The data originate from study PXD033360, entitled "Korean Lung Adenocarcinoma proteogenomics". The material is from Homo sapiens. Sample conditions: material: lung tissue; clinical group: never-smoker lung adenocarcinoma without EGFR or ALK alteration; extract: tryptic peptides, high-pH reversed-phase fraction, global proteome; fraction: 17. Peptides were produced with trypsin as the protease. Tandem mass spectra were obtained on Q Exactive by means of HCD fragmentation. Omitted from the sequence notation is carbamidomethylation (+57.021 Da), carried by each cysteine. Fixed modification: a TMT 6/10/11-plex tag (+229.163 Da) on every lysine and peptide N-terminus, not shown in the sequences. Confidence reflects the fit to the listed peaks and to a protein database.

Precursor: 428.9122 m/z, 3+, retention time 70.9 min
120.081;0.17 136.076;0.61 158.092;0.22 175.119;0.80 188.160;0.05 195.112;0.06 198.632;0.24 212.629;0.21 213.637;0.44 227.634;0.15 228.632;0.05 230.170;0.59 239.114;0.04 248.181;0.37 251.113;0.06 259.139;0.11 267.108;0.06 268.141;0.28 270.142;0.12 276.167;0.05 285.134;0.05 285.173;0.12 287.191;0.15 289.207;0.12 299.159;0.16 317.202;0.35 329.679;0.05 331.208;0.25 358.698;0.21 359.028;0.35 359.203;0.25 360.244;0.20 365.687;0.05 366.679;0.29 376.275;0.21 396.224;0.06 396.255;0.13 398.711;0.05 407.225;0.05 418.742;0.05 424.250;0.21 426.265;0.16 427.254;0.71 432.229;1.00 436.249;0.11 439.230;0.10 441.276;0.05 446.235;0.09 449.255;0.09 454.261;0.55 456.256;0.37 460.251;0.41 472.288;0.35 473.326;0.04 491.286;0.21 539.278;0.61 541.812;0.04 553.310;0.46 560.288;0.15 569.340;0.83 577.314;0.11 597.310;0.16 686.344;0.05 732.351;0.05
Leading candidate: SDQRPPVTR, 99%
PTMs: only the fixed ones
Elemental formula: C51[13C]4H94N17[15N]O17
Share of listed intensity explained: 39%
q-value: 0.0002
Protein: Inositol polyphosphate-4-phosphatase type I A (INPP4A, Q96PE3)
Protein positions: 177-185
Protein's organism: Homo sapiens
Residues the ladder does not order: P6-V7
Ions assigned:
175.119: y1
276.167: y2
472.288: y4
569.340: y5
285.173: y5^2+
427.254: y7^2+
317.202: b1
432.229: b2
560.288: b3
358.698: b4^2+
407.225: b5^2+
158.092: y1-NH3
259.139: y2-NH3
418.742: y7-NH3^2+
398.711: b5-NH3^2+
289.207: a1
230.170: whole tag
Looks chimeric with: SHYDPPPSR, charge 3, m/z 428.89; its peaks: y3 359.203, b2 454.261, y4 456.256, y5 553.310, b4 732.351